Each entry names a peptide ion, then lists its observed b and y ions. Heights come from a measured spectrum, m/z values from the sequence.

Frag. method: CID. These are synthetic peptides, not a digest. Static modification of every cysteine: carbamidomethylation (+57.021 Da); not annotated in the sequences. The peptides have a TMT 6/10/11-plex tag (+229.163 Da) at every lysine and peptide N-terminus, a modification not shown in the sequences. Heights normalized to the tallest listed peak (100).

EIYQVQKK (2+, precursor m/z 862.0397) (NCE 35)
359.213 51 b1
376.276 25 y1
472.297 41 b2
480.834 5 y4++
544.863 10 y5++
626.395 26 y6++
635.360 44 b3
674.405 31 b7++
682.937 73 y7++
733.534 54 y2
763.419 100 b4
960.661 55 y4
990.546 29 b6
1088.719 40 y5
1251.782 68 y6
1347.804 20 b7
1364.867 31 y7

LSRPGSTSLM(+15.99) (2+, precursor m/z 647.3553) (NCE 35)
279.137 5 y2
343.254 9 b1
370.734 1 b5++
414.250 2 b6++
430.286 5 b2
464.774 5 b7++
508.290 25 b8++
564.832 100 b9++
586.387 18 b3
708.323 17 y7
827.494 2 b6
864.424 3 y8
928.541 3 b7
951.456 12 y9
1015.573 3 b8
1128.657 10 b9

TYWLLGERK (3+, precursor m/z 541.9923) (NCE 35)
188.642 7 y1++
266.692 41 y2++
331.218 15 b1
359.724 11 y4++
376.276 67 y1
416.266 15 y5++
472.808 7 y6++
494.281 26 b2
532.377 7 y2
565.848 19 y7++
624.851 44 b8++
647.379 74 y8++
680.361 74 b3
718.441 15 y4
793.445 100 b4
831.525 7 y5
906.529 30 b5
944.609 4 y6
963.550 7 b6
1092.593 22 b7

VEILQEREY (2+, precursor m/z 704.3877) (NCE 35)
329.239 30 b1
458.281 82 b2
467.225 57 y3
540.272 2 y8++
549.329 100 b7++
571.365 66 b3
596.267 14 y4
613.851 57 b8++
684.449 66 b4
724.326 18 y5
812.508 64 b5
837.410 39 y6
941.551 73 b6
950.494 64 y7
1079.537 80 y8

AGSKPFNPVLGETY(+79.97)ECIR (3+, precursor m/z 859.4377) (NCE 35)
288.203 2 y2
301.207 3 b1
358.229 2 b2
401.763 17 b4++
445.261 4 b3
448.234 5 y3
450.289 1 b5++
523.824 16 b6++
554.212 1 y8++
577.276 5 y4
580.845 46 b7++
610.755 4 y9++
629.371 27 b8++
660.289 3 y10++
678.906 41 b9++
708.815 5 y11++
735.448 63 b10++
763.958 8 b11++
765.837 6 y12++
802.519 12 b4
820.306 25 y5
828.480 100 b12++
839.371 28 y13++
879.004 6 b13++
887.897 2 y14++
899.571 2 b5
921.354 12 y6
1000.518 3 b14++
1046.640 6 b6
1050.396 2 y7
1065.040 9 b15++
1066.526 6 y15++
1107.418 32 y8
1110.042 5 y16++
1138.553 4 y17++
1145.055 5 b16++
1160.683 13 b7
1201.597 5 b17++
1220.502 20 y9
1319.570 5 y10
1356.804 2 b9
1416.623 12 y11
1530.666 2 y12
1774.787 1 y14

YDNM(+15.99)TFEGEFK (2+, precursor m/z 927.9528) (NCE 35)
376.276 20 y1
393.234 12 b1
508.260 100 b2
523.344 56 y2
622.303 15 b3
652.387 8 y3
709.408 85 y4
769.339 5 b4
838.451 27 y5
870.386 6 b5
985.519 27 y6
1017.455 8 b6
1086.567 23 y7
1146.497 35 b7
1203.519 4 b8
1233.602 6 y8
1332.562 23 b9
1347.645 43 y9
1462.672 11 y10
1479.630 10 b10

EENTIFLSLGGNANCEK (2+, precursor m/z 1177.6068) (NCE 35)
359.213 8 b1
376.276 8 y1
488.255 12 b2
505.318 12 y2
596.303 1 y9++
602.298 15 b3
665.349 12 y3
703.346 41 b4
779.392 13 y4
816.430 69 b5
850.429 15 y5
963.498 73 b6
964.472 37 y6
1021.493 22 y7
1076.583 79 b7
1078.515 100 y8
1191.599 25 y9
1276.699 14 b9
1278.631 88 y10
1333.720 14 b10
1390.742 9 b11
1391.715 38 y11
1504.785 8 b12
1538.783 71 y12
1575.822 12 b13
1651.868 9 y13
1689.865 5 b14
1752.915 7 y14
1849.895 5 b15
1866.958 5 y15
1978.938 8 b16
1996.001 6 y16

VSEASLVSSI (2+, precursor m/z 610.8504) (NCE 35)
219.134 8 y2
306.166 33 y3
329.239 2 b1
405.234 8 y4
518.318 4 y5
545.313 33 b3
703.382 6 b5
816.466 29 b6
915.535 100 b7
1002.567 21 b8

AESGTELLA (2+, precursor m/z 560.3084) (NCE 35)
203.139 9 y2
804.394 18 b6
917.478 100 b7